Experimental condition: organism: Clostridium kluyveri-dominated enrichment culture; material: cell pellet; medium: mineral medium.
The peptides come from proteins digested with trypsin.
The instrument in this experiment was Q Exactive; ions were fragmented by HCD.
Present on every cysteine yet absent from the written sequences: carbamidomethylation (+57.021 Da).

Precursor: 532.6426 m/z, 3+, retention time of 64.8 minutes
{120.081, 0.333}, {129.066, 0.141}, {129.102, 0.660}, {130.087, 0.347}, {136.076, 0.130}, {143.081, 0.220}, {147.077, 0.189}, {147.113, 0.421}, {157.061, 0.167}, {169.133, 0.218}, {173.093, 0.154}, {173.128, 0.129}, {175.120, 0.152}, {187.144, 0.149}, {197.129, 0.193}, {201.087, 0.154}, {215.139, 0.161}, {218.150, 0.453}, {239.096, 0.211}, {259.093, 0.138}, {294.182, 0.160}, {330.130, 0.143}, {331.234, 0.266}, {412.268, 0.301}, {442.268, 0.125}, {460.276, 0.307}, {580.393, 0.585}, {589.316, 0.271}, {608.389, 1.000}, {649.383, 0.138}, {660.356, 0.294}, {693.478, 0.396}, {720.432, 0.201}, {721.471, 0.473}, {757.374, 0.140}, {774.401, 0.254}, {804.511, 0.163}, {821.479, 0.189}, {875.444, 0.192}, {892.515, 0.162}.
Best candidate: AAIRPVLTNAEELAK (confident, 99%)
Modifications: none | Theoretical neutral mass: 1594.9043 Da | Mass error: +1.1 ppm | Matched intensity: 78% | Cleavages seen: 11 of 14 | Precursor neutral mass: 1594.906 Da
Assignments: 129.102 (y1-H2O); 130.087 (y1-NH3); 143.081 (b2); 147.113 (y1); 169.133 (internal-PV-CO); 173.093 (internal-AE-CO); 187.144 (internal-LT-CO); 197.129 (internal-PV); 201.087 (internal-AE); 215.139 (internal-LT); 218.150 (y2); 259.093 (internal-EE); 330.130 (internal-AEE); 331.234 (y3); 412.268 (b4); 442.268 (y4-H2O); 460.276 (y4); 580.393 (a6); 589.316 (y5); 608.389 (b6); 660.356 (y6); 693.478 (a7); 721.471 (b7); 757.374 (y7-NH3); 774.401 (y7); 804.511 (b8-H2O); 875.444 (y8)